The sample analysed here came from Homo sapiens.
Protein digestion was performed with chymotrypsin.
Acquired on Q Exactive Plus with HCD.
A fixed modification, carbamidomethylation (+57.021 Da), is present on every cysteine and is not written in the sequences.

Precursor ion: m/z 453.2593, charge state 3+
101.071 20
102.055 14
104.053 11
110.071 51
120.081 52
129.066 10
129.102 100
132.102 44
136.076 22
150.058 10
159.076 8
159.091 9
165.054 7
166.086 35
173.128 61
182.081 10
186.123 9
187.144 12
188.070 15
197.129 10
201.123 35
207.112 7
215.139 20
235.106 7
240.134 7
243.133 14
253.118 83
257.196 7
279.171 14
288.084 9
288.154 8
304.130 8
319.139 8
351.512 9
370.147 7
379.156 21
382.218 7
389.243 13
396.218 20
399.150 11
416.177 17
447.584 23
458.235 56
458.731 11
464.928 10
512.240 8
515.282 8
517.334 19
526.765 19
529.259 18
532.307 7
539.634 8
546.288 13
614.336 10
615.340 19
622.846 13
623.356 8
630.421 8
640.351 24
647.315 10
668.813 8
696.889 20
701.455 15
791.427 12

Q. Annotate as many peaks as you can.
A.
132.10 → y1 +L
389.24 → y3 +KE
517.33 → y4 +K
630.42 → y5 +I
701.46 → y6 +A
615.34 → y11++
186.12 → b2 +KG
416.18 → b4 +DD
529.26 → b5 +L
243.13 → y2-H2O
399.15 → b4-NH3
512.24 → b5-NH3
447.58 → precursor-NH3+++
101.07 → Q immonium
102.06 → E immonium

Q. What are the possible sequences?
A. KGDDLQAIKKEL
ID confidence: near certain, 99%
Next best: none in contention

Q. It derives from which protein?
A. Heterogeneous nuclear ribonucleoproteins C1/C2 (HNRNPC, P07910), residues 189 to 200.

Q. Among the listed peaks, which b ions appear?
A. b2, b4 and b5.